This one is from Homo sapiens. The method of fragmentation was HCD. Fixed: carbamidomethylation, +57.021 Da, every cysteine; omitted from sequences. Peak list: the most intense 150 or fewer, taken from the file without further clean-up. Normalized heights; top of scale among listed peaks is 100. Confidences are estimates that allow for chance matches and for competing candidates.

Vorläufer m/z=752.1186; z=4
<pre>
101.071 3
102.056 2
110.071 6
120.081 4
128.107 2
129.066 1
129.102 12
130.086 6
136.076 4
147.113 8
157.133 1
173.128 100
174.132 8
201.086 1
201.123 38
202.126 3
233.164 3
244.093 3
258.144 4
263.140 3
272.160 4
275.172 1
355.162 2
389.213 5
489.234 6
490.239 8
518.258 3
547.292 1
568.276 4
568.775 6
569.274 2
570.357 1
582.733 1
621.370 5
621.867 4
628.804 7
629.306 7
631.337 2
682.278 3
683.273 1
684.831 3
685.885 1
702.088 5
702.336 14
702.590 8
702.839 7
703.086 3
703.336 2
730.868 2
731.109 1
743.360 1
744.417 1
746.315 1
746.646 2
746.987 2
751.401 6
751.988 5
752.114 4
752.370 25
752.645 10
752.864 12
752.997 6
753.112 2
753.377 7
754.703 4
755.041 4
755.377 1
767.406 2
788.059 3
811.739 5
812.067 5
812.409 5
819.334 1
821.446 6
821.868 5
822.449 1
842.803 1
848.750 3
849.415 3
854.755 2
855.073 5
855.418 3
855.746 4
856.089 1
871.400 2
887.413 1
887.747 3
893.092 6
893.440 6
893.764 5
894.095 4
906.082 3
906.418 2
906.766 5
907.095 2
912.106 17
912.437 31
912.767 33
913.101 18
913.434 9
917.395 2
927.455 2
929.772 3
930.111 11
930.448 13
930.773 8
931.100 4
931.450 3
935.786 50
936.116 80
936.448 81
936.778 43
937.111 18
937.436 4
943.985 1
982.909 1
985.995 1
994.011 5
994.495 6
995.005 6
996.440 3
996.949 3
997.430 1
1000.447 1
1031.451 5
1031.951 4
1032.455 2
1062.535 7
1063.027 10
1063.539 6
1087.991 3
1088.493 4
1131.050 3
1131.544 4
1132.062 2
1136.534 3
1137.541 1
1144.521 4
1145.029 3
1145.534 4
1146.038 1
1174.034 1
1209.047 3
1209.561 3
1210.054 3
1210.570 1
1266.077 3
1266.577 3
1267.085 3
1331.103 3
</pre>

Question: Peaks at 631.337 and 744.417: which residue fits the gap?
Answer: Between the peaks lies a gap of 113.080, matching leucine or isoleucine (L/I), for which the residue mass is 113.084.

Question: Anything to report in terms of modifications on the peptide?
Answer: Negative.

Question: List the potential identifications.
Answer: SLAGDEATHHTEDAAEEERLVLLENQK [99%]

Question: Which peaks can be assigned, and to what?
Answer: 101.07 Imm-Q | 102.06 Imm-E | 110.07 Imm-H | 129.07 internal AG | 129.10 y1-18 | 130.09 y1-17 | 147.11 y1 | 173.13 a2 | 174.13 a2 M+1 | 201.09 internal EA | 201.12 b2 | 202.13 b2 M+1 | 244.09 internal EN | 258.14 y2-17 | 272.16 b3 | 275.17 y2 | 389.21 y3 | 518.26 y4 | 621.37 y10^2 | 621.87 y10^2 M+1 | 631.34 y5 | 685.89 y11^2 | 702.09 y25^4 | 702.34 y25^4 M+1 | 702.59 y25^4 M+2 | 702.84 y25^4 M+3 | 744.42 y6 | 752.11 p^4 | 788.06 y20^3 | 811.74 y21^3 | 812.07 y21^3 M+1 | 821.45 y14^2 | 854.76 y22^3 | 893.09 y23^3 | 912.11 y24^3 | 912.44 y24^3 M+1 | 912.77 y24^3 M+2 | 913.10 y24^3 M+3 | 935.79 y25^3 | 936.12 y25^3 M+1 | 936.45 y25^3 M+2 | 936.78 y25^3 M+3 | 994.01 y17^2 | 1062.54 y18^2 | 1131.05 y19^2 | 1131.54 y19^2 M+1